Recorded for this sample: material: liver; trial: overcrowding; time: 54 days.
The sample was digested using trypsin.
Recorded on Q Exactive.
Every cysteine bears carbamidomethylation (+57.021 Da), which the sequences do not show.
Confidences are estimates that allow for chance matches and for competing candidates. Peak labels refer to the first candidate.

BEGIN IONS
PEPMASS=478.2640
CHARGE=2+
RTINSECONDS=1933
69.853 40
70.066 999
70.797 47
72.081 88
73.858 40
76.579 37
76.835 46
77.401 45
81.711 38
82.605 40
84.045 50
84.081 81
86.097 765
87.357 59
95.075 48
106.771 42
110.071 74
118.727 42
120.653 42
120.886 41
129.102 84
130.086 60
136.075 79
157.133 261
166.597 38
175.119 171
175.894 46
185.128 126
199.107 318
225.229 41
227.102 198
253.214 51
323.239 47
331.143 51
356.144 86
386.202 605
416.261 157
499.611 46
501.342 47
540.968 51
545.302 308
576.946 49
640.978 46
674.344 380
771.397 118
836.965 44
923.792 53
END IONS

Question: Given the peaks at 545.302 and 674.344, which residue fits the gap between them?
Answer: Difference 129.042, in line with glutamate (E) (residue mass 129.043).

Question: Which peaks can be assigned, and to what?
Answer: y_1 +R (175.119) | y_3 +LQ (416.261) | y_4 +E (545.302) | y_5 +E (674.344) | y_6 +P (771.397) | y_6 2+ (386.202) | b_2 +LA (185.128) | a_2 (157.133) | internal-PE-CO (199.107) | internal-PE (227.102) | internal-PEE (356.144) | immonium P (70.066) | immonium E-H2O (84.045) | immonium L/I (86.097)

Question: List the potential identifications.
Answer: LAPEELQR (prob. 99%)

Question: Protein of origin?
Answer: Zgc:152951 (zgc:152951, A0A671XD13), residues 80 to 87.

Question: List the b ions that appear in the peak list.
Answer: b2.